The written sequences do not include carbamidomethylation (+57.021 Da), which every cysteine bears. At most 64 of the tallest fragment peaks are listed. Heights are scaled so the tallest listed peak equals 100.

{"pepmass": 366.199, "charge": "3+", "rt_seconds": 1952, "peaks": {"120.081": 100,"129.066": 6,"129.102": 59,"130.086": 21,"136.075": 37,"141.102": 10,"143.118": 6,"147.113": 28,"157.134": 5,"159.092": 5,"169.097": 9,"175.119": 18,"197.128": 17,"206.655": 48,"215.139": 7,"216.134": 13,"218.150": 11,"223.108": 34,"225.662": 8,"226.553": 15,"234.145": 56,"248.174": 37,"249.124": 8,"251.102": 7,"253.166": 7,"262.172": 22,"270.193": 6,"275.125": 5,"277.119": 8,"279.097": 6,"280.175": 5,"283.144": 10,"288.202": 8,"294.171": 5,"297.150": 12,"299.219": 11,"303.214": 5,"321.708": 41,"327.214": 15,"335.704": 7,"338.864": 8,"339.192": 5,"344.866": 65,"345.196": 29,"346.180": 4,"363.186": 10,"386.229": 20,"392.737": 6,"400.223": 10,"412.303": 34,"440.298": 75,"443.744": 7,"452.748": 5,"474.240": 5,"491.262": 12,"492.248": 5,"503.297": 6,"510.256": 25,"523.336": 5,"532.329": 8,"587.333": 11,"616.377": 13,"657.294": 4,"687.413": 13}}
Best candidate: LRGLM[Oxidation]FESK
Reliability: high
Elemental formula: C48H81N13O14S
Intensity explained: 49%
Bonds covered: 8 of 8
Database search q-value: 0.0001
Protein match: Aminomethyltransferase (gcvT, H9UCE8)
Protein positions: 373-381
Protein's organism: Fervidobacterium pennivorans
Order not fixed by the main ion series: none
Assignments: y1 +K at 147.113; y2 +S at 234.145; y3 +E at 363.186; y4 +F at 510.256; y5 +M[Oxidation] at 657.294; y8^2+ +RGL at 492.248; b2 +LR at 270.193; b3 +G at 327.214; b4 +L at 440.298; b5 +M[Oxidation] at 587.333; b5^2+ at 294.171; y1-H2O at 129.102; y1-NH3 at 130.086; y2-H2O at 216.134; b2-NH3 at 253.166; b5-CH4SO at 523.336; a3 at 299.219; a4 at 412.303; prec-CH4SO^3+ at 344.866; imm. F at 120.081

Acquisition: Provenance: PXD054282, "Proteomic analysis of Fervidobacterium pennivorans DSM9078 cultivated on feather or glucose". Biological source: Fervidobacterium pennivorans DSM 9078. Sample details: strain: DSM 9078; genome: CP003260. Digestion enzyme: trypsin. The spectra were recorded on Orbitrap Exploris 480.